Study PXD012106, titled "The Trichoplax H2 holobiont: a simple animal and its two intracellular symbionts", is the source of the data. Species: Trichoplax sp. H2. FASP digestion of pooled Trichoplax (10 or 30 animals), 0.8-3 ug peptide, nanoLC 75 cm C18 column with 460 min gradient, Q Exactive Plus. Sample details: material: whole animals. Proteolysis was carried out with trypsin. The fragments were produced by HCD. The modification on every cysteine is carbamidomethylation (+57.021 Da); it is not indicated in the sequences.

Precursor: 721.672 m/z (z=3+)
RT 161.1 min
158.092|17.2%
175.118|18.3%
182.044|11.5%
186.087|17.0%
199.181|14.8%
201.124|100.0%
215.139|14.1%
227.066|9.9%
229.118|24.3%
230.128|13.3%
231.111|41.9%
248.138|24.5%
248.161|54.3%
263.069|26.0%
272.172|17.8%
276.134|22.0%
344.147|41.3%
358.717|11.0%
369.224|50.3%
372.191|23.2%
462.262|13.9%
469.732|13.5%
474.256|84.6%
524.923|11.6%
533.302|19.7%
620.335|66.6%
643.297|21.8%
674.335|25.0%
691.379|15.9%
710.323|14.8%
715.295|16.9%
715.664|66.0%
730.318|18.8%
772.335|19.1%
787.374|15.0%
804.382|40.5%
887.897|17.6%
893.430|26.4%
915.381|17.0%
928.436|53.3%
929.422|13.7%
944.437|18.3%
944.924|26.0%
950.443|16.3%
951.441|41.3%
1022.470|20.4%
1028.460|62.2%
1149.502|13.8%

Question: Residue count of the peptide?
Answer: Residues: 18.

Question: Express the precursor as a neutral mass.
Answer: A neutral mass of 2161.994 Da follows from (m/z − 1.00728) × 3.

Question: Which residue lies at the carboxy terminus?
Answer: Arginine [R].

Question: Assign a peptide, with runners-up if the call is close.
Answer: QFLSDLCDKQGVECNPPR
Certainty: 0.99

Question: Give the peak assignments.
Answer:
mz,ion
158.09,y1-NH3
175.12,y1
248.14,a2
272.17,y2
276.13,b2
369.22,y3
372.19,b3-NH3
643.30,y5
715.66,prec-H2O³⁺
730.32,y12²⁺
772.34,y6
887.90,y15²⁺
928.44,y8
944.44,y16²⁺
Likely co-fragmented peptide: DLDM[Oxidation]FEAEPETK (2+, m/z 720.81): b2 229.12, y2 248.16, b3 344.15, y4 474.26, y6 674.34, y8 950.44